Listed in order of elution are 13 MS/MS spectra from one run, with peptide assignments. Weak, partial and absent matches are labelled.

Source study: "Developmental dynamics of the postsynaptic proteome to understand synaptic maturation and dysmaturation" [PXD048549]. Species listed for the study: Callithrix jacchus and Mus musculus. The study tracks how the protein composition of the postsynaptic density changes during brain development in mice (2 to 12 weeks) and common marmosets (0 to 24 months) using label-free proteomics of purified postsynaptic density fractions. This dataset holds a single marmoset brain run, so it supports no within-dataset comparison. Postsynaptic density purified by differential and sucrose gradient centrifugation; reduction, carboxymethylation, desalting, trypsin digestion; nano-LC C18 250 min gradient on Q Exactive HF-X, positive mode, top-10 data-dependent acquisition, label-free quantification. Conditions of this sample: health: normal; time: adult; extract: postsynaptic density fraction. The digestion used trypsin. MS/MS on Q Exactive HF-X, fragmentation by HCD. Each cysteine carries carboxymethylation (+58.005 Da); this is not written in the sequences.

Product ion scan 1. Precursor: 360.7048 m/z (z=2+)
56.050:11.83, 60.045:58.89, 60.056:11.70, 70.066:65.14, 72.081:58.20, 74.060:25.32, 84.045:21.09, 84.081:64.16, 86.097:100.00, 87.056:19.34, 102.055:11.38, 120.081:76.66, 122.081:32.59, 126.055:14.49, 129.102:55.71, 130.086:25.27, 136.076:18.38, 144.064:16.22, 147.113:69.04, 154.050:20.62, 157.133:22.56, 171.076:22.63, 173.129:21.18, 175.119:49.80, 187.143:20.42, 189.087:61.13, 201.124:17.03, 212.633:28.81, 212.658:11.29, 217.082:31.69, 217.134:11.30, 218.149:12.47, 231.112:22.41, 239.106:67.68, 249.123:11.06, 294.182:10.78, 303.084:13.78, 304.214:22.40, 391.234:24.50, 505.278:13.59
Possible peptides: no peptide assigned

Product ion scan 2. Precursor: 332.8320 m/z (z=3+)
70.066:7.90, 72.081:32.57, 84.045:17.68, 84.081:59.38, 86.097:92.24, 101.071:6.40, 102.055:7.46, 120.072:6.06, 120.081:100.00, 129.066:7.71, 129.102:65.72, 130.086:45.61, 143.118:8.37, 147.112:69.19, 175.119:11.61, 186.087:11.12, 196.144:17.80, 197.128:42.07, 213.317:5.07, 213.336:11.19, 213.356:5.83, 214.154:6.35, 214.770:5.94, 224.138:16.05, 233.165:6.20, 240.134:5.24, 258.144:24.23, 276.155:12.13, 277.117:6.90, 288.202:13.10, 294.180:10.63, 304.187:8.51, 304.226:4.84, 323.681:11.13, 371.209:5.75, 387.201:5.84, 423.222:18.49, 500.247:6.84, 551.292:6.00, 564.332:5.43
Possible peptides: no reliable match

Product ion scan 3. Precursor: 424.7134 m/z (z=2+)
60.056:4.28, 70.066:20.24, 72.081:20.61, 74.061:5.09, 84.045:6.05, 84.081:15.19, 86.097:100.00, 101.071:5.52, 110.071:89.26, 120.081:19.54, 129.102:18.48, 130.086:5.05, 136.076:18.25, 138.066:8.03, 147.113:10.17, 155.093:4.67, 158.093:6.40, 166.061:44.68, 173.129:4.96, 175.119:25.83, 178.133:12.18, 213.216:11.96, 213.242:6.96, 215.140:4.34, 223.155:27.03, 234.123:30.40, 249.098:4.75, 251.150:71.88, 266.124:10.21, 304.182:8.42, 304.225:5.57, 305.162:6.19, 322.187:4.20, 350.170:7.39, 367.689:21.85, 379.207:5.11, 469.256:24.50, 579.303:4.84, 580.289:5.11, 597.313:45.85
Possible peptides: not identified

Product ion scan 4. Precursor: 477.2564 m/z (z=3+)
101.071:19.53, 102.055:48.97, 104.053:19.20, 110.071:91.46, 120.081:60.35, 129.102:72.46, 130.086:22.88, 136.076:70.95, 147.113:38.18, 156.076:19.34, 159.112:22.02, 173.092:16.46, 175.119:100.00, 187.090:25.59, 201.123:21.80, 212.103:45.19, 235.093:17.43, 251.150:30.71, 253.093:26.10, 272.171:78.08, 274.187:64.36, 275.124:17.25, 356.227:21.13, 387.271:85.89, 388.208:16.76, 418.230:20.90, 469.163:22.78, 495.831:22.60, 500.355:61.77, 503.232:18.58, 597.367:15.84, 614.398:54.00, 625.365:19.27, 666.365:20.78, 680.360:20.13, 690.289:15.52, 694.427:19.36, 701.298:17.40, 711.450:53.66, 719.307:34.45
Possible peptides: no peptide assigned

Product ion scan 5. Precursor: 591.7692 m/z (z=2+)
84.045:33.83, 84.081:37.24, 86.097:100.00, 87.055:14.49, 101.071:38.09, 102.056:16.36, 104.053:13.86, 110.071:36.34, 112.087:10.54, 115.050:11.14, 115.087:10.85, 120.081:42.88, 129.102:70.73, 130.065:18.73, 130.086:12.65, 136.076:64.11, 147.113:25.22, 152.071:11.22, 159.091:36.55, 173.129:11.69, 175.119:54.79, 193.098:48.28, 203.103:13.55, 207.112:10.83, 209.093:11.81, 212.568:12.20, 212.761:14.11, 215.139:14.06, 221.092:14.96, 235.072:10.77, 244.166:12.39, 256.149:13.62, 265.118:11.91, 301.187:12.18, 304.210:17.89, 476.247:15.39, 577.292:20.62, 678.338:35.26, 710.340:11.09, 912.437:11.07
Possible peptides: no peptide assigned

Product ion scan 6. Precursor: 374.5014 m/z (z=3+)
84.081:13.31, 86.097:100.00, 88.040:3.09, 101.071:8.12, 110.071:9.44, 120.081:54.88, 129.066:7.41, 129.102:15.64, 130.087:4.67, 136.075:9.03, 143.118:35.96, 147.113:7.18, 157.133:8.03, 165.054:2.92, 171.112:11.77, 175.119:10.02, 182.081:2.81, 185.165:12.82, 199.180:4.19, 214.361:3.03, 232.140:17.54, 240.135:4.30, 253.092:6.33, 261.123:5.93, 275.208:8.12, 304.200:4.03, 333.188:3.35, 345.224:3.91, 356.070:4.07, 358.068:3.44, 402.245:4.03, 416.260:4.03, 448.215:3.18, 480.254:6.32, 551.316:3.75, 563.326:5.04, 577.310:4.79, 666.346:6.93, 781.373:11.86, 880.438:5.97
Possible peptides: unassigned

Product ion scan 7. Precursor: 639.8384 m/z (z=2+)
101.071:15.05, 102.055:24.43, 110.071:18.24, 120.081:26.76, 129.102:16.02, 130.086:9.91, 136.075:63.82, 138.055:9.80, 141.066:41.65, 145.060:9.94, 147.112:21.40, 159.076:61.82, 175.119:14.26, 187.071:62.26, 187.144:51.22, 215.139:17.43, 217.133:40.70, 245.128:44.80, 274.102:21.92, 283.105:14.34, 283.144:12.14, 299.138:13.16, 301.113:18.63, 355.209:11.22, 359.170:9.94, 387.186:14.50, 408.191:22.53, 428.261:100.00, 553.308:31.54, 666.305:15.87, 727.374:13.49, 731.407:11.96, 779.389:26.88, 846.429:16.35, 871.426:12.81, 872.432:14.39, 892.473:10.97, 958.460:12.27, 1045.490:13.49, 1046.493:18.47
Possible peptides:
1. KEEILDEM(ox)KK	tentative
Interpreted peaks: y6 (779.389), immonium E (102.055), y1 (147.112), y1-H2O (129.102), y5 (666.305), b3 (387.186), y7 (892.473), y1-NH3 (130.086)

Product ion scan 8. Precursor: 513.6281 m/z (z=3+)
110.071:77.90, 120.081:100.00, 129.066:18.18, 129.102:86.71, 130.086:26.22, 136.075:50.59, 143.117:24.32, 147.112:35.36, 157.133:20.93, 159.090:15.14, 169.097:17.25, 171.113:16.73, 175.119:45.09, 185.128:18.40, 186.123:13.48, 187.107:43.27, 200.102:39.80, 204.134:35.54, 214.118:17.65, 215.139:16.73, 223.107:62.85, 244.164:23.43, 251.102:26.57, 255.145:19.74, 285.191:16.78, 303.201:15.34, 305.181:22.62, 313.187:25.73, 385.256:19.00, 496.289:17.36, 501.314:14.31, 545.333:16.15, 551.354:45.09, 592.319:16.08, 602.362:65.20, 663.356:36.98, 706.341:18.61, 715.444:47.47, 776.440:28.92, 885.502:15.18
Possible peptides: no peptide assigned

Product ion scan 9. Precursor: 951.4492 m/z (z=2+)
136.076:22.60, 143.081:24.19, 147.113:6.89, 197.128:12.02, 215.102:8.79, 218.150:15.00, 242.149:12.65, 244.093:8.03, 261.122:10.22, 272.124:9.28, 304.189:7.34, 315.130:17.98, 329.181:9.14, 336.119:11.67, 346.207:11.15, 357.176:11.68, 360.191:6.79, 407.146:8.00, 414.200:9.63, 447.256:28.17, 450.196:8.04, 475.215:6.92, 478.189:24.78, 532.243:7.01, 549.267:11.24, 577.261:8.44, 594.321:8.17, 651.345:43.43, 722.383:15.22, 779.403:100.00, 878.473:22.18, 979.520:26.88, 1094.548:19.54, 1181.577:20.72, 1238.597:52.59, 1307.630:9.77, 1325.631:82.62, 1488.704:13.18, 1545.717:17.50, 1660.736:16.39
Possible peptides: unknown

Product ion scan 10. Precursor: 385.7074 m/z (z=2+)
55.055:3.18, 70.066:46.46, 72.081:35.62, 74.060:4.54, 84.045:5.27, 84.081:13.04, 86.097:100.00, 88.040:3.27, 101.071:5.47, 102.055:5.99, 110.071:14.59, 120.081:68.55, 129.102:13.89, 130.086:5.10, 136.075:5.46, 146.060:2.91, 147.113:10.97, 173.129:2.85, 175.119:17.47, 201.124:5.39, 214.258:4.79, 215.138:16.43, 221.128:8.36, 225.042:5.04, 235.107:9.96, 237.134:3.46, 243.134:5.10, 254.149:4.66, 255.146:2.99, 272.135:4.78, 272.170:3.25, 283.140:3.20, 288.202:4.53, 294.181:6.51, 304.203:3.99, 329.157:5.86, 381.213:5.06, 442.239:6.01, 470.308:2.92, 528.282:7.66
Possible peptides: none found

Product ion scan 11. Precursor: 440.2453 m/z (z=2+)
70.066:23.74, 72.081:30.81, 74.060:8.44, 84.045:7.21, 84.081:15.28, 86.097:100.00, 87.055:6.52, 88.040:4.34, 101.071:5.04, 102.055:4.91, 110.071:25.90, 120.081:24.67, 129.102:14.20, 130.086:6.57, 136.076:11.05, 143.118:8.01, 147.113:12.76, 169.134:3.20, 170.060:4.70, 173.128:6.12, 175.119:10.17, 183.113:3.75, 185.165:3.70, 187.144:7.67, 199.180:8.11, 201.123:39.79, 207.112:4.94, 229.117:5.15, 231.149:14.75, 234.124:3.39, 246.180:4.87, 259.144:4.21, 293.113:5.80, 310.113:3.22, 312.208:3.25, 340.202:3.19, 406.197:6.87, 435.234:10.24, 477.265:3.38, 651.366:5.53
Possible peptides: unknown

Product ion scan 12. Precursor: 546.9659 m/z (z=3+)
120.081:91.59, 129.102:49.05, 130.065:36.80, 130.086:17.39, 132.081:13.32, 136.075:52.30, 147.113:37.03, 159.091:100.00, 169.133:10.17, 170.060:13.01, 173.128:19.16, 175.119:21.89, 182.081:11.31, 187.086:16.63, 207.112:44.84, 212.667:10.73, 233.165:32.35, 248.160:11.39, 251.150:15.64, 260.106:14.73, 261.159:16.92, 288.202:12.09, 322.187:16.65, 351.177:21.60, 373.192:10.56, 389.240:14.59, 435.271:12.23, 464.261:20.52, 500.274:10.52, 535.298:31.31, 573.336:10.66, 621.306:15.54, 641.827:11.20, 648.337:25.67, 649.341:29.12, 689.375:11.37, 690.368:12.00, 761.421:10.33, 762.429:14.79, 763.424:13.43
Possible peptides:
1. ALHLLWDELQATTK	leaning
Interpreted peaks: immonium W (159.091), y1-H2O (129.102), y1 (147.113), y1-NH3 (130.086), b3 (322.187), b4 (435.271), y2 (248.160)
Another precursor seems to contribute: NVHLAPGWLMQLEK, charge 3, m/z 545.96; its peaks: b3 (351.177), y3 (389.240), b4 (464.261), b5 (535.298), y5 (648.337), b7 (689.375), y6 (761.421)

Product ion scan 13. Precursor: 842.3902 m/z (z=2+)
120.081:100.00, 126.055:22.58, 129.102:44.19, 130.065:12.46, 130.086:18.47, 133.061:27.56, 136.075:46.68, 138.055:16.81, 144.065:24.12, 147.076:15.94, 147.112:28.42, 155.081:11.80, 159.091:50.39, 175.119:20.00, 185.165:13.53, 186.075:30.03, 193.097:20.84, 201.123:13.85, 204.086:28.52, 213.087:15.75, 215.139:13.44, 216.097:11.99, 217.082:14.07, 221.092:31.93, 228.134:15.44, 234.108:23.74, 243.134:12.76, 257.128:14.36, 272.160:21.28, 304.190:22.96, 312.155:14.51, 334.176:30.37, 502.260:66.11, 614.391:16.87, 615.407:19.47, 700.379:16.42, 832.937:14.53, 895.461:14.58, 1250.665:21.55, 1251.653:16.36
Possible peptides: no reliable match